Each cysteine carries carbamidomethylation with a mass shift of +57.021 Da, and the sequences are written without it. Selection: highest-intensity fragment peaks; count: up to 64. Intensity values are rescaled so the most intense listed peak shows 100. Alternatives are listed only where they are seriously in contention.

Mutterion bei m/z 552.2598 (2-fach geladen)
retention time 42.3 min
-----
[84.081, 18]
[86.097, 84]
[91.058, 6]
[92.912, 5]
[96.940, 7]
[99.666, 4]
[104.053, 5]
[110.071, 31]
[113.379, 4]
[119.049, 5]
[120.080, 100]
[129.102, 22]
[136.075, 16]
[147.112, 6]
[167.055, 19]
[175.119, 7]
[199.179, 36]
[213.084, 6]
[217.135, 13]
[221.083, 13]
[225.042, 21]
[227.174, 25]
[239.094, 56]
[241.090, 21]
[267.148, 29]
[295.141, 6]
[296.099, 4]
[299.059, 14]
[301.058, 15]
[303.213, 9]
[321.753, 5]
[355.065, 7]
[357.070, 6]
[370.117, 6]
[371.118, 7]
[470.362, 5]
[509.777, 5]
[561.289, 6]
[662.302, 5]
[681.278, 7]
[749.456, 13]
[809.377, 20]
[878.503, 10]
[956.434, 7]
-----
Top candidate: FFFDEDRK
Confidence: 99%
Alternative assignments: none close
Mods: none | Elemental formula: C52H70N12O15 | Calculated mass: 1102.5084 Da | Matched intensity: 31% | Backbone bonds with an ion: 5 of 7 | Source protein: Glycine--tRNA ligase beta subunit (glyS, A0A0K2GG37) | Protein positions: 363-370 | Protein's organism: Nitrospira moscoviensis | Neutral mass: 1102.505 Da
Fragment matches: K-NH3 immonium = 84.081; F immonium = 120.080; y1-H2O = 129.102; y1 = 147.112; a2 = 267.148; b2 = 295.141; y2 = 303.213; y5 = 662.302; y6 = 809.377; y7 = 956.434

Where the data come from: Sampled organism(s): Nitrospira moscoviensis. The sample: run type: fraction series; strain: M-1; genome: NZ_CP011801.1; material: cells; medium: NOB mineral salts medium with nitrite; setting: membrane bioreactor, steady state; extract: soluble protein fraction, high pH reversed-phase fractionated; fraction: high pH fraction 6. For digestion, trypsin was used. Data acquired on Q Exactive.